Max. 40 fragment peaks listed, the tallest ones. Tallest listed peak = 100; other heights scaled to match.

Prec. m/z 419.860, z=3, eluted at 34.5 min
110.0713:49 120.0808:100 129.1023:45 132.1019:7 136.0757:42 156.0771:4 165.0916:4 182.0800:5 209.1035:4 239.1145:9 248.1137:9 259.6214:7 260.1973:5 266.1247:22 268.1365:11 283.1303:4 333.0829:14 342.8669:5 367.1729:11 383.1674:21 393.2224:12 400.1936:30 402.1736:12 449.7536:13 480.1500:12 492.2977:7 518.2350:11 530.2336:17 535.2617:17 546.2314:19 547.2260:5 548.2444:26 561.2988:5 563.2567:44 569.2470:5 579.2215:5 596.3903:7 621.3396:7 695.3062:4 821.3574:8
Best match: QRDYFGAHTY, 99%
Calculated monoisotopic mass: 1256.5574 Da; Bonds covered: 5 of 9; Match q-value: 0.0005; Observed mass: 1256.558 Da
Fragment annotation:
y1: 182.0800
y2: 283.1303
y5: 548.2444
y6: 695.3062
b3: 400.1936
b4: 563.2567
y3-H2O: 402.1736
y5-H2O: 530.2336
b2-NH3: 268.1365
b3-NH3: 383.1674
b4-NH3: 546.2314
b7-NH3: 821.3574
a4: 535.2617
internal AH: 209.1035
internal HT: 239.1145
internal GAH: 266.1247
internal GAHT: 367.1729
H immonium: 110.0713
F immonium: 120.0808
Y immonium: 136.0757

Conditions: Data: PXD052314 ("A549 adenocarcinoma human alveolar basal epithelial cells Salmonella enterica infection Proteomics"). The study's record names Escherichia coli and Homo sapiens. Sample conditions: strain: A549; material: cells. These are peptides measured without any protease digest. Instrument used: Orbitrap Exploris 480. Fragmentation used: HCD.